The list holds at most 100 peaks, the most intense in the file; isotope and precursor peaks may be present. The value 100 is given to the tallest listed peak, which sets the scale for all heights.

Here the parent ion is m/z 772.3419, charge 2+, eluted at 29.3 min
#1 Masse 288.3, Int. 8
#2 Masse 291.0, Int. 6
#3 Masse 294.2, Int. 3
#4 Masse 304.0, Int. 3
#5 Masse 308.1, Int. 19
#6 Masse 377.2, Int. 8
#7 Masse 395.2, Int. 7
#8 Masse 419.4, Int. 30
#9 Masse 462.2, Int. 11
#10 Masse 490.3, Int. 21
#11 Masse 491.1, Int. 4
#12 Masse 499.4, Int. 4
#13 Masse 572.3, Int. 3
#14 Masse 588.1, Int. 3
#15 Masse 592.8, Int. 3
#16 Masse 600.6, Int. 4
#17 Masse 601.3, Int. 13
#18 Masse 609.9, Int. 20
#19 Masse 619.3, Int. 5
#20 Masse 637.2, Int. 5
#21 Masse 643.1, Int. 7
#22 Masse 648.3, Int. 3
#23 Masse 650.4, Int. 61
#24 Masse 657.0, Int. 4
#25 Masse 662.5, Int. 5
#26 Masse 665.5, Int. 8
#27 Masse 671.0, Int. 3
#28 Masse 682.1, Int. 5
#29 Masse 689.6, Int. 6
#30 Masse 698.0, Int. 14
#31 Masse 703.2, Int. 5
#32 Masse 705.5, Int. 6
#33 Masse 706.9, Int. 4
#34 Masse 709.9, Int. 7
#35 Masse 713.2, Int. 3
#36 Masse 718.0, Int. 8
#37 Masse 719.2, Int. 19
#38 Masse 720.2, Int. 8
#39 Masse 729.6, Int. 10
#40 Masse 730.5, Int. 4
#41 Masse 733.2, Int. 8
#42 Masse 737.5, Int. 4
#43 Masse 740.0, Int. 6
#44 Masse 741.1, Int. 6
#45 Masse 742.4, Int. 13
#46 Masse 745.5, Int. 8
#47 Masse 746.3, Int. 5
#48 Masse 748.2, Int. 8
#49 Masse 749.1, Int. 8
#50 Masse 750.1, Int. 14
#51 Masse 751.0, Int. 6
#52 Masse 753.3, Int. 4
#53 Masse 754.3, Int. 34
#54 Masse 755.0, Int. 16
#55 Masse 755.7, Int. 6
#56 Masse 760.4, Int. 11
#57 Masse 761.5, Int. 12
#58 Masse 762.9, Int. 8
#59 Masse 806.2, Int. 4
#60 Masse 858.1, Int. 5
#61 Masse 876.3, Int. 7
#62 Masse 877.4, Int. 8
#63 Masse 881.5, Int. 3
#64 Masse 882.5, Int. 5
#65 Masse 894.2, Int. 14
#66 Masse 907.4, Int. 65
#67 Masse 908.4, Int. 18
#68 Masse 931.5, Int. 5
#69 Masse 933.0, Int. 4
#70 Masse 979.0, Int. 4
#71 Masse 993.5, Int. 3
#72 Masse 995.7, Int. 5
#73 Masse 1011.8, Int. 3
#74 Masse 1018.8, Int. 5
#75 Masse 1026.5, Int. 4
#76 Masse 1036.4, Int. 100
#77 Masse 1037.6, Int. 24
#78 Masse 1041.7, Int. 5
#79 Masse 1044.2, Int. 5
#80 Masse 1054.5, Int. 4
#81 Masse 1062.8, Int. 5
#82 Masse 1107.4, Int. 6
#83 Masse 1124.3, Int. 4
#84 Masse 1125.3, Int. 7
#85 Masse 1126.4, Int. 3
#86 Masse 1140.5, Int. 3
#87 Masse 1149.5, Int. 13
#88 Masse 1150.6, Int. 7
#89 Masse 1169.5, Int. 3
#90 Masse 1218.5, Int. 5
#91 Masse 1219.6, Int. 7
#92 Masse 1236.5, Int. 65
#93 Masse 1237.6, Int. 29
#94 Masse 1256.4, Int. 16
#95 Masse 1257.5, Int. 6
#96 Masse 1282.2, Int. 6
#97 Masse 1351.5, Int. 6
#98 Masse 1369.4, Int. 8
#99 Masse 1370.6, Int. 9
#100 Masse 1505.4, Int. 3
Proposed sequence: FC(+57.02)SIEEQC(+57.02)AMLR, confident, 99%
Mods: carbamidomethylation on C2 and carbamidomethylation on C8 | Elemental formula: C63H102N18O21S3 | Backbone bonds with an ion: 9 of 11 | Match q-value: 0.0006 | Protein match: Inosine-5'-monophosphate dehydrogenase (Tb05.1P6.110, Q57ZS7) | Order not fixed by the main ion series: F1-C2, E6-Q7
Fragment ions:
ion	m/z
y2	288.3
b2	308.1
b3-H2O	377.2
b3	395.2
y3	419.4
y4	490.3
y4 13C	491.1
y10-H2O++	609.9
b5-H2O	619.3
b5	637.2
y5	650.4
b6-H2O	748.2
b7-H2O	876.3
b7-NH3	877.4
b7	894.2
y7	907.4
y7 13C	908.4
y8	1036.4
y8 13C	1037.6
b8	1054.5
b9-H2O	1107.4
b9	1125.3
b9 13C	1126.4
y9	1149.5
y9 13C	1150.6
y10-H2O	1218.5
y10-NH3	1219.6
y10	1236.5
y10 13C	1237.6
b10	1256.4
b10 13C	1257.5
b11-H2O	1351.5
b11	1369.4

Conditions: Organism(s): Trypanosoma brucei. Experimental condition: material: cell lysate; treatment: affinity pull-down with TbUMSBP2 bait; extract: high-salt eluate, SDS-PAGE gel band, tryptic digest. Protease for the digest: trypsin. Precursors were fragmented using CID; instrument: LTQ Orbitrap. Fragment m/z values are accurate only to about 0.5.